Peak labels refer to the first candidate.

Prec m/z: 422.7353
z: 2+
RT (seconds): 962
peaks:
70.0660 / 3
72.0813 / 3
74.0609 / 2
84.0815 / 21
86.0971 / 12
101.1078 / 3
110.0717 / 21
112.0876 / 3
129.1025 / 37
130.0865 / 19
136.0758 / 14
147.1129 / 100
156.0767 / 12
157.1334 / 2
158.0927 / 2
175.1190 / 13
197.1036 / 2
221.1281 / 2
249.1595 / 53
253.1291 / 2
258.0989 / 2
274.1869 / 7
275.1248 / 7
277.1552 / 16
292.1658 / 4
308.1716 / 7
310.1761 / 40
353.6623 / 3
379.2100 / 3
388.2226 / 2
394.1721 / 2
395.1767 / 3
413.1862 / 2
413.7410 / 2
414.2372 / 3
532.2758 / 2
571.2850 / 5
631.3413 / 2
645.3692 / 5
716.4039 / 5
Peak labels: {"72.0813": "imm V", "112.0876": "imm R-NH3", "158.0927": "y(1)-NH3", "175.1190": "y(1)", "197.1036": "b(2)-NH3", "274.1869": "y(2)", "532.2758": "y(4)", "571.2850": "b(5)", "631.3413": "y(5)"}
Best candidate: GRVEEVR
P(correct): 0.90
Close rivals: -
Molecular formula: C34H61N13O12
Calculated mass: 843.4563 Da
Precursor mass error: -0.3 ppm
Backbone bonds with an ion: 4 of 6
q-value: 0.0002
Species: Homo sapiens
Measured neutral mass: 843.456 Da
Residues the ladder does not order: G1-R2

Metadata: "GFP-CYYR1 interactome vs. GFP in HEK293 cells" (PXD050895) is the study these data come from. Species of origin: Homo sapiens. Experimental condition: strain: HEK293; material: cell lysate; extract: GFP-Trap affinity pull-down. Peptides were produced with trypsin as the protease. Fragmentation by HCD; spectra measured on Q Exactive HF-X.